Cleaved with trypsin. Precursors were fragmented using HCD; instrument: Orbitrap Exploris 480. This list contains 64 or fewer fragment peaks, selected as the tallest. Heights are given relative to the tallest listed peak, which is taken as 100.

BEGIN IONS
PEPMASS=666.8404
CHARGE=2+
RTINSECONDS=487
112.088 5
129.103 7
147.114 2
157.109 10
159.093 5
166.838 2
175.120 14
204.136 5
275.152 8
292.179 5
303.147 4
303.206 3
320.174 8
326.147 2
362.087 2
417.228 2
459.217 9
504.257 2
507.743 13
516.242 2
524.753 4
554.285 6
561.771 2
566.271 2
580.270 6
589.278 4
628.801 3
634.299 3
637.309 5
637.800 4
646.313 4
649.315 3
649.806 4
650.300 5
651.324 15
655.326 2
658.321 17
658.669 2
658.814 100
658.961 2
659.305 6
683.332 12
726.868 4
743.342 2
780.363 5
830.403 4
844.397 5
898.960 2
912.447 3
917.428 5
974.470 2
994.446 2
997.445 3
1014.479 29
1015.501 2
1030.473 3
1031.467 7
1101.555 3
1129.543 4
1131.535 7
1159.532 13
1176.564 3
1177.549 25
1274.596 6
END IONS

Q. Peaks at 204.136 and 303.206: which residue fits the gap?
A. Between the peaks lies a gap of 99.070, matching valine (V), for which the residue mass is 99.068.

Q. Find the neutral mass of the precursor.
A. 1331.666 Da, which is the difference m/z − 1.00728 multiplied by 2.

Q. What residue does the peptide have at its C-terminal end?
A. Residue: lysine (K).

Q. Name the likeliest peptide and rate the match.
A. RQEGGSQTWVGK (99%)

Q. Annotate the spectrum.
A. 112.088 imm(R-NH3), 129.103 y1-H2O, 147.114 y1, 159.093 imm(W), 204.136 y2, 303.206 y3, 516.242 y10-NH3(2+), 524.753 y10(2+), 580.270 y11-NH3(2+), 658.321 precursor-NH3(2+), 743.342 b7, 844.397 b8, 1030.473 b9, 1031.467 y10-NH3, 1101.555 a10, 1129.543 b10, 1159.532 y11-NH3, 1176.564 y11
Likely also present: RYPHEFSGGQR, charge 2, m/z 667.33; its peaks: 175.120 y1, 320.174 b2, 417.228 b3, 504.257 y5, 554.285 b4, 651.324 y6, 683.332 b5, 780.363 y7, 830.403 b6, 917.428 b7, 1014.479 y9, 1177.549 y10